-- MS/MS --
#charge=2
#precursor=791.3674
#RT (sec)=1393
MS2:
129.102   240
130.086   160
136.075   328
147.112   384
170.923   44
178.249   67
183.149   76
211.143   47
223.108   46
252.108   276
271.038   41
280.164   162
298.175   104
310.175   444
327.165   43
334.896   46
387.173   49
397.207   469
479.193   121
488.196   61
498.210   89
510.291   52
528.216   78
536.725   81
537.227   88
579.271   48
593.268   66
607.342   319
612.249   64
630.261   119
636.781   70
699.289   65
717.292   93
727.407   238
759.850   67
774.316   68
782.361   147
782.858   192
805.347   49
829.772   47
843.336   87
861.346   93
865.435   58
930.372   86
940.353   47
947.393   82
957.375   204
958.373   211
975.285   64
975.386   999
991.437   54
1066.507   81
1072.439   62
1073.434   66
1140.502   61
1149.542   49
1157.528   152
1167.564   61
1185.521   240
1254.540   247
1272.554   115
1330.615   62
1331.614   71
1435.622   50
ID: GH[Carbamidomethyl]YTNSGSNPLSYK 70%; something else 30%
Fragment annotation: y1+ = 147.112, y2+ = 310.175, y3+ = 397.207, y4+ = 510.291, y5+ = 607.342, y8+ = 865.435, y10+ = 1066.507, y11+ = 1167.564, y12+ = 1330.615, b2+ = 252.108, b5+ = 630.261, b6+ = 717.292, b7+ = 774.316, b8+ = 861.346, b9+ = 975.386, b9++ = 488.196, b10+ = 1072.439, b10++ = 536.725, b11+ = 1185.521, b11++ = 593.268, b12+ = 1272.554, b12++ = 636.781, b13+ = 1435.622, y1-H2O+ = 129.102, y1-NH3+ = 130.086, y11-H2O+ = 1149.542, b4-H2O+ = 498.210, b5-H2O+ = 612.249, b6-H2O+ = 699.289, b8-H2O+ = 843.336, b9-H2O+ = 957.375, b9-H2O++ = 479.193, b10-NH3++ = 528.216, b12-H2O+ = 1254.540, a3+ = 387.173, a9+ = 947.393, a11+ = 1157.528, precursor-H2O++ = 782.361, precursor-NH3++ = 782.858, internal PL-CO = 183.149, internal PL = 211.143, internal PLS-H2O = 280.164, internal PLS = 298.175, Y immonium = 136.075, b10++ isotope = 537.227, b9-H2O+ isotope = 958.373, b10+ isotope = 1073.434, y12+ isotope = 1331.614

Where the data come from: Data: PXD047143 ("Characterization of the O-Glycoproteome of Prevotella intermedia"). The sample was obtained from Prevotella intermedia ATCC 25611 = DSM 20706. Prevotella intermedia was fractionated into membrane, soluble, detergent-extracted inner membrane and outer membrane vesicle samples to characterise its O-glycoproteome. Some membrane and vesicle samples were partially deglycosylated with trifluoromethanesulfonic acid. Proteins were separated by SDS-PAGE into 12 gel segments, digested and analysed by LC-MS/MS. The sample: strain: ATCC 25611. Protease used: trypsin. Run on Orbitrap Fusion Lumos.